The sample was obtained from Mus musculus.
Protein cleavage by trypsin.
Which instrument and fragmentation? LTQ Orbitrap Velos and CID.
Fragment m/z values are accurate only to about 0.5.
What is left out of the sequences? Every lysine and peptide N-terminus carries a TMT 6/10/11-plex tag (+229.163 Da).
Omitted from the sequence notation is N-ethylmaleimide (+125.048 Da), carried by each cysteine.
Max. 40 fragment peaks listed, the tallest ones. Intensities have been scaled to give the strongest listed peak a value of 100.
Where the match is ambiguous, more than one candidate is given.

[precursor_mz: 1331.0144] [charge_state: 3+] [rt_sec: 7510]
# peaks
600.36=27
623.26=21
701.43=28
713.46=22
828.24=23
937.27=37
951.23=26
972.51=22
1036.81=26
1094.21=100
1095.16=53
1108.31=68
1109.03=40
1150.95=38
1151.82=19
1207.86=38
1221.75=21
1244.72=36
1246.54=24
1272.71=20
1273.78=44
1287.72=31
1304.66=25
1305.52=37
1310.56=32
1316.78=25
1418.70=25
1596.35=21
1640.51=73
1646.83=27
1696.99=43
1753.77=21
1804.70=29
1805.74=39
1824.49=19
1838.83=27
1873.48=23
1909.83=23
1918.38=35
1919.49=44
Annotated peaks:
ion	m/z
y6	701.43
y10	1246.54
y15	1804.70
y26++	1596.35
b4	600.36
b5	713.46
b8	1244.72
b8++	623.26
b13++	937.27
b14++	972.51
b16++	1036.81
b17++	1094.21
b18++	1150.95
b19++	1207.86
y15 M+1	1805.74
ID: SAVLISSKPGCFVAGADINMLSS(+27.99)CTTPQEATR
Confidence in the match: very low
Runners-up: SAVLISSKPGCFVAGADINMLSSCT(+27.99)TPQEATR - very low; SAVLISSKPGCFVAGADINMLSSCTT(+27.99)PQEATR - very low
The peaks do not settle the modification site.
Measured neutral mass: 3990.021 Da